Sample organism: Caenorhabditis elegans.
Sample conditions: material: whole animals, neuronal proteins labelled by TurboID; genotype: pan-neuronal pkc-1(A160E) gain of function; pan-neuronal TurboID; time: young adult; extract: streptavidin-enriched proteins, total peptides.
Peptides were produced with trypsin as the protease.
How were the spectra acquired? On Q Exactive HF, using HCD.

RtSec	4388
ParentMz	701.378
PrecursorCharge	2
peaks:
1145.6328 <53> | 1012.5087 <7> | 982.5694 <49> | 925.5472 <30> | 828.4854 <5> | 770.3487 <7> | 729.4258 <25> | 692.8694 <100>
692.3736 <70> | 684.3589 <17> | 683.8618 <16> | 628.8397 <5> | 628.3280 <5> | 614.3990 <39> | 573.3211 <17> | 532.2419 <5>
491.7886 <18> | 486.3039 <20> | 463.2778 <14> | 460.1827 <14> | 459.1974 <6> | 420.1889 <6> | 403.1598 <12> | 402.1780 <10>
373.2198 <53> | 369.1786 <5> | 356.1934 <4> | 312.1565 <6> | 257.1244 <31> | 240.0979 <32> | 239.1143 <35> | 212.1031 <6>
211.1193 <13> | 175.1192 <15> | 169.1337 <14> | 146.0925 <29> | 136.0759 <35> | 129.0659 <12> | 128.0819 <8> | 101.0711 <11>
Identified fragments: y1 +R at 175.1192, y3 +PT at 373.2198, y4 +L at 486.3039, y5 +K at 614.3990, y6 +D at 729.4258, y8 +PV at 925.5472, y8(2+) at 463.2778, y9 +G at 982.5694, y9(2+) at 491.7886, y10 +Y at 1145.6328, y10(2+) at 573.3211, b2 +QQ at 257.1244, b3 +Y at 420.1889, y3-NH3 at 356.1934, y11-NH3(2+) at 628.8397, b2-H2O at 239.1143, b2-NH3 at 240.0979, b3-H2O at 402.1780, b3-NH3 at 403.1598, b4-H2O at 459.1974, b4-NH3 at 460.1827, b7-H2O at 770.3487, b9-NH3 at 1012.5087, a1 at 101.0711, precursor-H2O(2+) at 692.3736, precursor-NH3(2+) at 692.8694, int PVD at 312.1565, int GPVD at 369.1786, immonium Y at 136.0759
Putative peptide: QQYGPVDKLPTR (prob. 0.99)
Chemical formula: C62H100N18O19
Backbone bonds with an ion: 8 of 11
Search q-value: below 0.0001
Source protein: Pyruvate carboxylase 1 (pyc-1, O17732)
Taxon: Caenorhabditis elegans